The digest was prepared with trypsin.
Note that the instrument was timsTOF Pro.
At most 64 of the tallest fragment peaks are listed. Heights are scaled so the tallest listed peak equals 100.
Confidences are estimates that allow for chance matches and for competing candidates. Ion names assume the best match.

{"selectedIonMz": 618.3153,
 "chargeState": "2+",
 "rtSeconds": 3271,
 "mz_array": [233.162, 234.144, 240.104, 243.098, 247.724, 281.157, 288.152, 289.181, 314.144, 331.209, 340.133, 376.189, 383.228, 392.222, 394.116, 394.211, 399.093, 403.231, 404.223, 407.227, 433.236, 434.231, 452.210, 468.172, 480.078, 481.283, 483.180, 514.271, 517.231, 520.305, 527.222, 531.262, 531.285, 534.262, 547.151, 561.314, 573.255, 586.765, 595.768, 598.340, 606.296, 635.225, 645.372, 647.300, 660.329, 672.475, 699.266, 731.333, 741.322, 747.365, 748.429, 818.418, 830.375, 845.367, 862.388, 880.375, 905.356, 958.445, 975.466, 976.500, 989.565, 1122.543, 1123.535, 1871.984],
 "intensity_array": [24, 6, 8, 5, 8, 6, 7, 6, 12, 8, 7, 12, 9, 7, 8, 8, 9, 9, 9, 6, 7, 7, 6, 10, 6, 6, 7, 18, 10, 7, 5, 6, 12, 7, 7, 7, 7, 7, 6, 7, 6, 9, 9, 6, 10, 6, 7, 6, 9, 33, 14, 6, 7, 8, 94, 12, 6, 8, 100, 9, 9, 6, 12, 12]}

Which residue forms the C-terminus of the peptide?
Lysine, symbol K.

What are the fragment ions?
233.162  a2
314.144  int(QNA)
403.231  y4
514.271  y5-NH3
531.285  y5
660.329  y6
747.365  y7
845.367  y8-NH3
862.388  y8
958.445  y9-NH3
975.466  y9
1122.543  y10

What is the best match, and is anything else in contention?
LFLDSEQNAAK
Reliability: 0.99

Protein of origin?
CRAL-TRIO domain-containing protein C365.01 (SPBC365.01, Q9UUC2), residues 151 to 161.